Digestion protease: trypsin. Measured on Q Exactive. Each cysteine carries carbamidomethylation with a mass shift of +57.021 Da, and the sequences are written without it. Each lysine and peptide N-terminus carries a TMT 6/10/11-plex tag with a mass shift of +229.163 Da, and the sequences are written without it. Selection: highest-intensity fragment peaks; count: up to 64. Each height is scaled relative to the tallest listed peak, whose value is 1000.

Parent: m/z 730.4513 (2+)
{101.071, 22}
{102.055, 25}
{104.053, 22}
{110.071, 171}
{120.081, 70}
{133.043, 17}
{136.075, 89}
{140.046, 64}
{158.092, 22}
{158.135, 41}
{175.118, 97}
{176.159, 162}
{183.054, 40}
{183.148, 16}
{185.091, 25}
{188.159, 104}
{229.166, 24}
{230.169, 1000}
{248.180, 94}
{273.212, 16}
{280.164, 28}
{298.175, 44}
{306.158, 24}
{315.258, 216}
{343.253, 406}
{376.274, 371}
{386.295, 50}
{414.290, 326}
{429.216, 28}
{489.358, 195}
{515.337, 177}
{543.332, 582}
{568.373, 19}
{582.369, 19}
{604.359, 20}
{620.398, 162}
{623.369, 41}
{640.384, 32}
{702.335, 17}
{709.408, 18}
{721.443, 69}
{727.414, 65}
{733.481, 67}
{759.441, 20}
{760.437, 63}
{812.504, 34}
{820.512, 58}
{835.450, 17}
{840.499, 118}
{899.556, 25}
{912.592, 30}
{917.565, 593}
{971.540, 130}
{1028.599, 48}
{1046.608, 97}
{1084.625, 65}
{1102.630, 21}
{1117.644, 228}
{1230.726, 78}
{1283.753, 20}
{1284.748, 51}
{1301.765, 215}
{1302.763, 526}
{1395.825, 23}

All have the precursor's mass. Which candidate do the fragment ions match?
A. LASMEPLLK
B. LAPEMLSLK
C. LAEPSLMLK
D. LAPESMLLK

C, i.e. LAEPSLMLK. Matched ions (b and y): 8 for A, 10 for B, 16 for C and 12 for D.

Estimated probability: 0.99
Peak labels: 102.055 [imm(E)] | 104.053 [imm(M)] | 185.091 [int PS] | 230.169 [intact tag] | 280.164 [int PSL-H2O] | 298.175 [int PSL] | 315.258 [a1] | 343.253 [b1] | 376.274 [y1] | 386.295 [a2] | 414.290 [b2] | 429.216 [int PSLM] | 489.358 [y2] | 515.337 [a3] | 543.332 [b3] | 620.398 [y3] | 640.384 [b4] | 709.408 [b5-H2O] | 721.443 [p-H2O^2] | 727.414 [b5] | 733.481 [y4] | 812.504 [a6] | 820.512 [y5] | 840.499 [b6] | 899.556 [y6-H2O] | 917.565 [y6] | 971.540 [b7] | 1028.599 [y7-H2O] | 1046.608 [y7] | 1084.625 [b8] | 1117.644 [y8]